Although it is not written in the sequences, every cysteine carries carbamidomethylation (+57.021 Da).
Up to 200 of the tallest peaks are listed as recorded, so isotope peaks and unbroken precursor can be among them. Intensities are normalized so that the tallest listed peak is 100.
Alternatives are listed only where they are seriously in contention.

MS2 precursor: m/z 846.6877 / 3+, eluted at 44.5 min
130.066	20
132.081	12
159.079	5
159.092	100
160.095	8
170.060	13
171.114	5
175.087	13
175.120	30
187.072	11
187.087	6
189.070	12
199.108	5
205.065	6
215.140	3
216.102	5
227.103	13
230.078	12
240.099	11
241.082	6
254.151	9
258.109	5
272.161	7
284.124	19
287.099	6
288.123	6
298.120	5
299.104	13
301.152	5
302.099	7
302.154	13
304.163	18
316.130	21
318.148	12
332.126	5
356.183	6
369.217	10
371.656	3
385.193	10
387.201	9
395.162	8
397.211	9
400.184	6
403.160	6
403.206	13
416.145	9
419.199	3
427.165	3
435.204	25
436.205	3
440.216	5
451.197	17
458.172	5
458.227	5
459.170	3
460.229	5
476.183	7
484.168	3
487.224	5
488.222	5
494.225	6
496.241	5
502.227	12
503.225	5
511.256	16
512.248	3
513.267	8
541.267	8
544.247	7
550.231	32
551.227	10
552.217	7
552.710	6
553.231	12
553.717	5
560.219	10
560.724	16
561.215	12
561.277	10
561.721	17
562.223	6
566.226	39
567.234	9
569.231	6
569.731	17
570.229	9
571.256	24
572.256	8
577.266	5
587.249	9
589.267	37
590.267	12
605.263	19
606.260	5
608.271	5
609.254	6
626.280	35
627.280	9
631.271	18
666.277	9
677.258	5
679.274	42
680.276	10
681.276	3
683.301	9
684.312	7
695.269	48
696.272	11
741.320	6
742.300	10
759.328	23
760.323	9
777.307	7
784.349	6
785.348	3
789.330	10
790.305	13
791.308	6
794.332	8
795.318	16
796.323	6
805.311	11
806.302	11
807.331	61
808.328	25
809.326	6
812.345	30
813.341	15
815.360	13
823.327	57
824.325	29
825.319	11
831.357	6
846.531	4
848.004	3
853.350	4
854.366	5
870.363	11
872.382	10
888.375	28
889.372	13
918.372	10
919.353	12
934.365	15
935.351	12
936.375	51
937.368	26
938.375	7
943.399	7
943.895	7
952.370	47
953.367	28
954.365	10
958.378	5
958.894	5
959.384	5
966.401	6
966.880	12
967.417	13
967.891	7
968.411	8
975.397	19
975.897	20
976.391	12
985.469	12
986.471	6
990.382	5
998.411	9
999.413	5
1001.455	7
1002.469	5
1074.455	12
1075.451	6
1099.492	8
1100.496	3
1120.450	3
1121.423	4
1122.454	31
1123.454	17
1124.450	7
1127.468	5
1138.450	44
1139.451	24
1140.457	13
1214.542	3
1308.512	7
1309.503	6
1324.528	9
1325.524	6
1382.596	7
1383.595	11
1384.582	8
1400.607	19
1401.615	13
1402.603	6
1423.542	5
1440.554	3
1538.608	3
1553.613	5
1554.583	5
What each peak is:
  159.079 int. TG
  159.092 imm. W
  160.095 imm. W isotope
  171.114 int. GL
  175.120 y1
  187.072 int. GE
  189.070 b2
  199.108 int. EP-CO
  215.140 int. LT
  227.103 int. EP
  230.078 int. ND
  240.099 int. EQ-H2O
  254.151 int. GLT-H2O
  258.109 int. EQ
  272.161 int. GLT
  284.124 int. GEP
  287.099 int. NDG
  288.123 int. TGE
  298.120 int. EW-H2O
  302.099 int. DGE
  302.154 b3
  304.163 y2
  316.130 int. EW
  385.193 b4-H2O
  387.201 y3-CH4SO
  397.211 int. PEGL
  400.184 int. GLND
  403.160 y6-H2O++
  403.206 b4
  416.145 int. NDGE
  451.197 y3
  460.229 b5
  502.227 y4-CH4SO
  511.256 int. PEGLN
  560.724 y8-H2O++
  561.215 y8-NH3++
  561.721 y8-NH3++ isotope
  562.223 y8-NH3++ 2nd isotope
  566.226 y4
  567.234 y4 isotope
  569.731 y8++
  570.229 y8++ isotope
  571.256 b6-H2O
  572.256 b6-H2O isotope
  589.267 b6
  590.267 b6 isotope
  626.280 int. PEGLND
  627.280 int. PEGLND isotope
  631.271 y5-CH4SO
  677.258 y5-H2O
  695.269 y5
  696.272 y5 isotope
  759.328 y6-CH4SO
  805.311 y6-H2O
  806.302 y6-NH3
  815.360 b8
  823.327 y6
  824.325 y6 isotope
  825.319 y13-NH3++
  853.350 y14-H2O++
  872.382 b9
  888.375 y7-CH4SO
  889.372 y7-CH4SO isotope
  934.365 y7-H2O
  935.351 y7-NH3
  943.399 y16-CH4SO++
  943.895 y16-CH4SO++ isotope
  952.370 y7
  953.367 y7 isotope
  954.365 y7 2nd isotope
  966.401 y16-H2O++
  966.880 y16-NH3++
  975.397 y16++
  975.897 y16++ isotope
  976.391 y16++ 2nd isotope
  985.469 b10
  986.471 b10 isotope
  1074.455 y8-CH4SO
  1075.451 y8-CH4SO isotope
  1120.450 y8-H2O
  1121.423 y8-NH3
  1138.450 y8
  1139.451 y8 isotope
  1140.457 y8 2nd isotope
  1214.542 b12
  1382.596 b14-H2O
  1383.595 b14-H2O isotope
  1400.607 b14
  1401.615 b14 isotope
Sequence: MGLTGEPEGLNDGEWEQEDM[Oxidation]ER
Assignment confidence: high, 99%
Share of listed intensity explained: 56%
Observed mass: 2537.041 Da

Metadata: Sampled organism(s): Homo sapiens. Peptides were produced with trypsin as the protease. Tandem mass spectra were obtained by HCD.